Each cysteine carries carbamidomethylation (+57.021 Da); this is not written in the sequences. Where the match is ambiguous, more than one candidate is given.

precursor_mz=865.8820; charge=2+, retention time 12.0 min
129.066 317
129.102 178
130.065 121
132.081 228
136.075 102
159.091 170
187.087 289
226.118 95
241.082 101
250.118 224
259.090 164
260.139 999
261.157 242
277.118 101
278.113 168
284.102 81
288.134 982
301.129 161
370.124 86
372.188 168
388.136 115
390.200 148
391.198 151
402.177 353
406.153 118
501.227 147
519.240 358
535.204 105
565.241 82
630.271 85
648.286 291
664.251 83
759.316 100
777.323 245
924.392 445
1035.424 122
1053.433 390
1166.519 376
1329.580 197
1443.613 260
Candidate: TWNYLEFEEEENK
Conf.: 99%
Other possibilities: none in contention
Elemental formula: C78H107N17O28; Theoretical neutral mass: 1729.7471 Da; Backbone bonds with an ion: 10 of 12; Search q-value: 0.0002; Neutral mass: 1729.749 Da; Stretches of unproven order: T1-W2, N12-K13
Assignments:
y_1-18: 129.102
immonium Y: 136.075
immonium W: 159.091
int EE-18: 241.082
int NY-28: 250.118
int EE: 259.090
a_2: 260.139
y_2: 261.157
int EF: 277.118
int NY: 278.113
b_2: 288.134
int WN: 301.129
int EEE-18: 370.124
y_3-18: 372.188
int EEE: 388.136
y_3: 390.200
int NYL: 391.198
b_3: 402.177
y_4-18: 501.227
y_4: 519.240
int EFEE: 535.204
b_4: 565.241
y_5-18: 630.271
y_5: 648.286
y_6-18: 759.316
y_6: 777.323
y_7: 924.392
y_8-18: 1035.424
y_8: 1053.433
y_9: 1166.519
y_10: 1329.580
y_11: 1443.613

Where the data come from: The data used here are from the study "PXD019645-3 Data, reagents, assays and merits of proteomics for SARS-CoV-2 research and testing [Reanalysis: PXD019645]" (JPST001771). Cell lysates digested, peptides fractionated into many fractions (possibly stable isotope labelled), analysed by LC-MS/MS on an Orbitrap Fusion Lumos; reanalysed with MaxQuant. Sample conditions: material: cells. The digestion used trypsin. MS used: Orbitrap Fusion Lumos.